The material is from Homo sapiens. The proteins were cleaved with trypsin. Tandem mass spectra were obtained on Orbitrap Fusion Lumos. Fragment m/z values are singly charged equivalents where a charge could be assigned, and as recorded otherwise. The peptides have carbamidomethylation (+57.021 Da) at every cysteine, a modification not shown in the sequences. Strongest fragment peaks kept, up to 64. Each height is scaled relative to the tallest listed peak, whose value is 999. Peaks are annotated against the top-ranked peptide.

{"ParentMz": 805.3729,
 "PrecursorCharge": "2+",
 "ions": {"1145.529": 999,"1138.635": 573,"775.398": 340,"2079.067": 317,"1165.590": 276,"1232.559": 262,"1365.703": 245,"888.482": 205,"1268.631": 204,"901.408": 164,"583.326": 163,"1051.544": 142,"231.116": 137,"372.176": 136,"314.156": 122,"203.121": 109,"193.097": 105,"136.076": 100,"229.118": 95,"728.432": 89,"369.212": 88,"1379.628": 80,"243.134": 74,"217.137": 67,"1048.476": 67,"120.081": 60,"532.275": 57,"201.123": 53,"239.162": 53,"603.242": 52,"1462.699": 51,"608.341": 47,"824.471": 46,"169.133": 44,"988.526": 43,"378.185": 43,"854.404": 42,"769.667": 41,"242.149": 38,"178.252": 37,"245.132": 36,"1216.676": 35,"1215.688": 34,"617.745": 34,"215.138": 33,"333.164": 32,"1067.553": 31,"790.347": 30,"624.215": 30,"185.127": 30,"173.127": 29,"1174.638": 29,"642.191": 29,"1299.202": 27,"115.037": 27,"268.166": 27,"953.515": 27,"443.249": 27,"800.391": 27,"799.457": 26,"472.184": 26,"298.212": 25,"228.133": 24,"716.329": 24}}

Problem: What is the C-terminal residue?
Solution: R (arginine).

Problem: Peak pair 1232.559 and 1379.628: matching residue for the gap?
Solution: The interval measures 147.069 and matches phenylalanine (F), residue mass 147.068.

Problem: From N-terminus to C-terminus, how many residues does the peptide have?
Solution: Peptide length = 13 residues.

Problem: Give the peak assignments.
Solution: 1145.529 is y9, 1232.559 is y10, 901.408 is y7, 231.116 is b2, 372.176 is int(IEE), 203.121 is a2, 1379.628 is y11, 1048.476 is y8, 120.081 is imm(F), 603.242 is y4, 378.185 is b3, 185.127 is y1, 716.329 is y5

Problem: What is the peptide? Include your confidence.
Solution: VMFSPFGQIEECR(+10)
How sure: 99%

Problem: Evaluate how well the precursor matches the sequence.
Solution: The expected m/z is 805.3725, making the error +0.5 ppm.

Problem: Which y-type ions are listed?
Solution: y1, y4, y5, y7, y8, y9, y10 and y11.

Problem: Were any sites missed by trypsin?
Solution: No, none.

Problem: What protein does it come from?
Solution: CUGBP Elav-like family member 2 (CELF2, O95319), residues 150 to 162.